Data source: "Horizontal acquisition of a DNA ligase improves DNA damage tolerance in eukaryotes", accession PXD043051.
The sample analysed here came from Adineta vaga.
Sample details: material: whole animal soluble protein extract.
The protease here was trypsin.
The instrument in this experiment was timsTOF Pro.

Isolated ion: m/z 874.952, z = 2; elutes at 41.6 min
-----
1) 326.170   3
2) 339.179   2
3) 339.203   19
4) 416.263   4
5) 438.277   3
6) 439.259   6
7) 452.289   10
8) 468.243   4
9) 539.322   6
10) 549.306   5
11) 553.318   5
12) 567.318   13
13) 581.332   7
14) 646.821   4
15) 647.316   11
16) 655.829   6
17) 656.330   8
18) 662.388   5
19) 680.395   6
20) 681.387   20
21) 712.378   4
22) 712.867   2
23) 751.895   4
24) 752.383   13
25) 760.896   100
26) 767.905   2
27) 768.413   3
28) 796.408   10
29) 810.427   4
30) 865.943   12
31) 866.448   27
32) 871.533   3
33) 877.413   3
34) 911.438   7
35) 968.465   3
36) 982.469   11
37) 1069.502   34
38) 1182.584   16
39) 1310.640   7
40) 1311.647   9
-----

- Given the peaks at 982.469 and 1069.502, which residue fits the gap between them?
  The peaks are 87.033 apart, matching serine (S) with residue mass 87.032.

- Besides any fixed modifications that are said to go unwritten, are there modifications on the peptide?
  The answer is no.

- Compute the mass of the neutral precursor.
  1747.889 Da; that is (m/z − 1.00728) times 2.

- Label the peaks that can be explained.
  760.896 is y13^2 | 1069.502 is y9 | 866.448 is prec-NH3^2 | 681.387 is y5 | 339.203 is int PIQ | 1182.584 is y10 | 567.318 is b5 | 752.383 is y13-NH3^2 | 865.943 is prec-H2O^2 | 647.316 is y11-NH3^2 | 982.469 is y8 | 452.289 is int PIQI | 796.408 is y6 | 1311.647 is y11+i | 656.330 is y11^2+i | 911.438 is y7 | 1310.640 is y11 | 539.322 is a5 | 439.259 is b4 | 680.395 is b6 | 655.829 is y11^2 | 553.318 is y4 | 662.388 is b6-H2O | 549.306 is b5-H2O | 751.895 is y13-H2O^2 | 712.378 is y12^2 | 646.821 is y11-H2O^2 | 416.263 is y3 | 810.427 is y14^2 | 326.170 is b3

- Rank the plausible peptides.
  EVPIQISADDQHLQR, secure, 99%

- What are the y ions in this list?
  y3, y4, y5, y6, y7, y8, y9, y10, y11, y12, y13 and y14.

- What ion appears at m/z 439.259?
  m/z 439.259 is identified as b4, representing the first 4 residues (EVPI), charge 1+.

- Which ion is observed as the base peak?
  The peak at m/z 760.896 is the ion y13^2, which here means the last 13 residues (PIQISADDQHLQR), charge 2+.

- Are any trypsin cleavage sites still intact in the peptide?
  None.